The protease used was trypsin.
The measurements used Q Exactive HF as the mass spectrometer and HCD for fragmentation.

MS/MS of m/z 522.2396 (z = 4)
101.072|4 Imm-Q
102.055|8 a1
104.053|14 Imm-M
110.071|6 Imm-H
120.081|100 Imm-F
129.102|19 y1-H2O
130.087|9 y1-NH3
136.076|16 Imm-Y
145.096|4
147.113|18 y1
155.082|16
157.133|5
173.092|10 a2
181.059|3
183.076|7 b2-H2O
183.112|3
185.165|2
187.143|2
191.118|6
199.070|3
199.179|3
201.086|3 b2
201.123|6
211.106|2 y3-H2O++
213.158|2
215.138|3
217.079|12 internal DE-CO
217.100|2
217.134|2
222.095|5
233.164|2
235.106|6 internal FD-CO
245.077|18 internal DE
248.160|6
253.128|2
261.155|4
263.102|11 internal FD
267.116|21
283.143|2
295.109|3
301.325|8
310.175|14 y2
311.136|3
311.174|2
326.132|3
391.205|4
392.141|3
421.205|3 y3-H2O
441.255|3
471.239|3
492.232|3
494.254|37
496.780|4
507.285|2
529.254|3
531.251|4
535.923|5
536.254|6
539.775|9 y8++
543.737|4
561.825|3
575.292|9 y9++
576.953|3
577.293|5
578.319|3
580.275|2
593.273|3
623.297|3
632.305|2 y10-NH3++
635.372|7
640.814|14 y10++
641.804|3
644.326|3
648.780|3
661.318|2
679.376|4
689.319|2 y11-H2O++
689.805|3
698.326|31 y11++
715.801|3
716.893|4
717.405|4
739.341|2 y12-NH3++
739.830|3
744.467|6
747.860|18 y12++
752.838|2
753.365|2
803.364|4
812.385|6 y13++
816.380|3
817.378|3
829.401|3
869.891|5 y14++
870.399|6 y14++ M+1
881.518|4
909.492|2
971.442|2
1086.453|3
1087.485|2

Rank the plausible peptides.
EAFDEVDMAHRFAQEYK (very high)